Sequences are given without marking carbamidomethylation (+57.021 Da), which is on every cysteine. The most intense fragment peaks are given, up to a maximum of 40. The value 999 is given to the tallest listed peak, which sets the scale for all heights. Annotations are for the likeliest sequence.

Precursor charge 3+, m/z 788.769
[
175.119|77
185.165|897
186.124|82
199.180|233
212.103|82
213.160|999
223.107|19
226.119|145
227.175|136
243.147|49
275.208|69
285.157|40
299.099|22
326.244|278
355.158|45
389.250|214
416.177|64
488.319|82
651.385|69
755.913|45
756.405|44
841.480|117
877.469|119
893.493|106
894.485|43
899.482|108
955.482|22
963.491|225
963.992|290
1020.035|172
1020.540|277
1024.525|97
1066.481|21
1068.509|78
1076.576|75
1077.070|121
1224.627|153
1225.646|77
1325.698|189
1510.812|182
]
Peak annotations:
- 275.208: y2 +KK
- 389.250: y3 +N
- 488.319: y4 +V
- 651.385: y5 +Y
- 893.493: y7 +NQ
- 1024.525: y8 +M
- 1325.698: y11 +TSL
- 1510.812: y13 +GK
- 755.913: y13++
- 877.469: y16++ +SGV
- 963.491: y18++ +GD
- 1020.035: y19++ +L
- 1076.576: y20++ +I
- 213.160: b2 +VI
- 326.244: b3 +I
- 185.165: a2
- 186.124: int(GK)
- 199.180: int(II-CO)
- 227.175: int(II)
- 243.147: int(NK)
- 963.992: y18++ isotope
- 1020.540: y19++ isotope
- 1077.070: y20++ isotope
Putative IDs:
* VIILGDSGVGKTSLMNQYVNKK: almost certain, 99%
Modifications: none | Formula: C104H178N28O32S | Monoisotopic mass: 2363.2883 Da

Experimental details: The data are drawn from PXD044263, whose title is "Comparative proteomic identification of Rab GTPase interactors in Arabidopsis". Sample source (organism): Arabidopsis thaliana. The study sought candidate interactors of post-Golgi Rab GTPases in Arabidopsis roots. GFP-tagged RAB-A5c, RAB-A2a and RAB-G3f were pulled down with anti-GFP beads from crosslinked microsomes, with untagged wild-type Col-0 plants as control, about three replicates per line. Interactor lists were ranked by comparing the proteomes. Protein cleavage by trypsin. The instrument was Q Exactive.